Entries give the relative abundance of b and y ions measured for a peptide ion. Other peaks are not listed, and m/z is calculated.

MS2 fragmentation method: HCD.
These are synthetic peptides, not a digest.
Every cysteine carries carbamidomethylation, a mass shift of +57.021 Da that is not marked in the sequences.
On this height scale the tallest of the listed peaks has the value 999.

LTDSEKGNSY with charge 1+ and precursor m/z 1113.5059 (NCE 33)
215.139 ... 140 = b(2)
269.113 ... 40 = y(2)
330.166 ... 150 = b(3)
417.198 ... 160 = b(4)
546.241 ... 310 = b(5)
568.273 ... 999 = y(5)
674.336 ... 230 = b(6)
697.315 ... 120 = y(6)
731.357 ... 500 = b(7)
784.347 ... 270 = y(7)
845.400 ... 390 = b(8)
899.374 ... 160 = y(8)
932.432 ... 250 = b(9)
1000.422 ... 90 = y(9)

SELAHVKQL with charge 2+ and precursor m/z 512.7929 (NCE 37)
132.102 ... 120 = y(1)
217.082 ... 999 = b(2)
260.160 ... 130 = y(2)
312.695 ... 100 = y(5)(2+)
330.166 ... 220 = b(3)
348.214 ... 60 = y(6)(2+)
388.255 ... 280 = y(3)
401.203 ... 30 = b(4)
404.756 ... 40 = y(7)(2+)
447.246 ... 20 = b(8)(2+)
487.324 ... 100 = y(4)
538.262 ... 320 = b(5)
624.383 ... 130 = y(5)
637.330 ... 210 = b(6)
695.420 ... 150 = y(6)
765.425 ... 60 = b(7)
808.504 ... 80 = y(7)

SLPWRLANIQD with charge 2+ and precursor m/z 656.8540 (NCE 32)
134.045 ... 120 = y(1)
201.123 ... 300 = b(2)
262.103 ... 549 = y(2)
298.176 ... 40 = b(3)
375.187 ... 70 = y(3)
469.764 ... 30 = b(8)(2+)
489.230 ... 30 = y(4)
526.306 ... 30 = b(9)(2+)
556.796 ... 430 = y(9)(2+)
640.357 ... 110 = b(5)
753.441 ... 60 = b(6)
824.478 ... 230 = b(7)
829.453 ... 110 = y(7)
938.521 ... 500 = b(8)
1015.532 ... 160 = y(8)
1051.605 ... 390 = b(9)
1112.585 ... 999 = y(9)

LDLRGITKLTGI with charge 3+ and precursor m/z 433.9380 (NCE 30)
229.118 ... 110 = b(2)
290.171 ... 90 = y(3)
449.279 ... 360 = b(8)(2+)
479.806 ... 689 = y(9)(2+)
505.821 ... 320 = b(9)(2+)
555.325 ... 90 = b(5)
556.345 ... 130 = b(10)(2+)
584.856 ... 130 = b(11)(2+)
593.861 ... 999 = y(11)(2+)
668.409 ... 210 = b(6)
769.457 ... 130 = b(7)
897.552 ... 330 = b(8)
1010.636 ... 80 = b(9)